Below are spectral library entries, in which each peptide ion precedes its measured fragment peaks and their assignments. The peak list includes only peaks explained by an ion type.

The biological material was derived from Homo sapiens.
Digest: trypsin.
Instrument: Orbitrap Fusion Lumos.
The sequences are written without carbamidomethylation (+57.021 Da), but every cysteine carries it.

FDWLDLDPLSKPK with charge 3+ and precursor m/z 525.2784
159.091(74) "imm. W"
216.134(33) "internal-SK"
229.117(27) "internal-LD"
235.108(32) "a2"
244.166(29) "y2"
302.114(35) "internal-DW"
335.220(60) "y6^2"
459.290(33) "y4"
572.379(32) "y5"
669.429(100) "y6"
677.299(35) "b5"
1012.556(44) "y9"
ID confidence: 99%

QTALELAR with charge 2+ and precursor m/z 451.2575
101.071(9) "a1"
158.091(8) "y1-NH3"
175.118(60) "y1"
202.118(7) "a2"
212.103(26) "b2-H2O"
229.132(7) "y2-NH3"
230.112(11) "b2"
246.155(18) "y2"
283.142(10) "b3-H2O"
359.239(48) "y3"
397.207(7) "b4-NH3"
442.253(89) "precursor-H2O^2"
470.271(12) "y4-H2O"
488.283(100) "y4"
601.367(51) "y5"
638.351(6) "b6-H2O"
672.403(92) "y6"
773.445(21) "y7"
ID confidence: 99%

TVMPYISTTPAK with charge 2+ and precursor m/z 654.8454
129.102(9) "y1-H2O"
130.086(3) "y1-NH3"
136.076(8) "imm. Y"
141.102(3) "internal-PA-CO"
147.113(7) "y1"
169.097(3) "internal-PA"
171.113(4) "internal-TP-CO"
173.128(100) "a2"
181.098(3) "internal-TP-H2O"
183.112(4) "b2-H2O"
199.107(5) "internal-TP"
201.123(65) "b2"
233.128(21) "internal-PY-CO"
261.123(23) "internal-PY"
315.203(27) "y3"
332.165(5) "b3"
374.209(8) "internal-PYI"
392.164(11) "internal-MPY"
416.252(9) "y4"
461.241(3) "internal-PYIS"
489.269(27) "y9^2"
517.296(7) "y5"
554.791(8) "y10^2"
592.285(3) "b5"
604.331(29) "y6"
663.332(4) "internal-PYISTT"
717.414(27) "y7"
880.478(25) "y8"
893.448(3) "b8"
977.530(80) "y9"
1108.569(22) "y10"
ID confidence: 99%

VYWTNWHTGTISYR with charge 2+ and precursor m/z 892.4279
159.091(59) "imm. W"
175.118(23) "y1"
235.143(25) "a2"
263.139(15) "b2"
425.211(19) "y3"
664.304(16) "b5"
696.358(33) "y6"
752.843(15) "y12-NH3^2"
761.364(17) "y12^2"
797.415(66) "y7"
934.475(100) "y8"
1120.551(44) "y9"
1234.599(51) "y10"
1335.642(53) "y11"
1521.718(21) "y12"
ID confidence: 99%

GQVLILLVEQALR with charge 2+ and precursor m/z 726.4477
169.060(39) "b2-NH3"
175.118(62) "y1"
186.086(72) "b2"
285.155(67) "b3"
828.495(67) "y7"
941.576(100) "y8"
1054.650(100) "y9"
ID confidence: 99%